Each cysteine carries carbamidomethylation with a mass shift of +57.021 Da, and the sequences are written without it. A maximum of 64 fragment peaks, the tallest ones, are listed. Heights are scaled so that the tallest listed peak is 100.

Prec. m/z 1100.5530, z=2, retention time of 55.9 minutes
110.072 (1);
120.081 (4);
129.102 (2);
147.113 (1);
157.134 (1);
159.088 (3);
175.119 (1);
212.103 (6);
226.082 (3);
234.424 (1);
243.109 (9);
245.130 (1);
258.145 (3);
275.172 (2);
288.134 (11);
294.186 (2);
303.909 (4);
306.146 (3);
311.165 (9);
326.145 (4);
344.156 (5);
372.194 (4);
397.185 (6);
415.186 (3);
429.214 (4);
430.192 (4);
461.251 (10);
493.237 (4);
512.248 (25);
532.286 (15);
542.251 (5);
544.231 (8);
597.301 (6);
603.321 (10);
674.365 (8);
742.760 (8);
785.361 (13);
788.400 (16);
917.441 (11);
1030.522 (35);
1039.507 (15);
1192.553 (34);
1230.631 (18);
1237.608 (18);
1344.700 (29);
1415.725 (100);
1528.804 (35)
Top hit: NQTAEQIANSLLENAAAWQK, probability 0.99
PTMs: none
Calculated mass: 2199.0920 Da
Share of listed intensity explained: 65%
Protein: Thioredoxin domain-containing protein (PPAR00522_LOCUS1046, A0A7S0UJQ5)
Observed mass: 2199.091 Da
Stretches of unproven order: N1-Q2, S10-L11
Peak assignments: {"147.11": "y(1)", "275.17": "y(2)", "461.25": "y(3)", "532.29": "y(4)", "603.32": "y(5)", "674.37": "y(6)", "788.40": "y(7)", "917.44": "y(8)", "1030.52": "y(9)", "1230.63": "y(11)", "1344.70": "y(12)", "1415.73": "y(13)", "1528.80": "y(14)", "243.11": "b(2)", "344.16": "b(3)", "415.19": "b(4)", "544.23": "b(5)", "129.10": "y(1)-H2O", "258.15": "y(2)-NH3", "226.08": "b(2)-NH3", "326.15": "b(3)-H2O", "397.19": "b(4)-H2O", "430.19": "int(QTAE)"}

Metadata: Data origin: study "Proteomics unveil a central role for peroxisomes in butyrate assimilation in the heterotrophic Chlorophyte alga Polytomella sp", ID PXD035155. The sample was sourced from Polytomella sp. SAG 198.80. The study asks which metabolic pathways let the non-photosynthetic green alga Polytomella sp. assimilate butyrate, a volatile fatty acid found in dark fermentation effluents. Cells were grown on acetate or butyrate at 1 gC/L, sampled in exponential phase and compared by label-free quantitative proteomics, with three biological replicates per carbon source. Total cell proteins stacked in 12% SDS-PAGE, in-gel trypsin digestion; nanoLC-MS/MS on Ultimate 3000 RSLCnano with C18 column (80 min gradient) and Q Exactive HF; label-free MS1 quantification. Conditions of this sample: strain: SAG 198.80; material: cells; medium: HAP medium with acetate (1 gC/L); time: exponential growth phase. Cleaved with trypsin. Instrument | Q Exactive HF.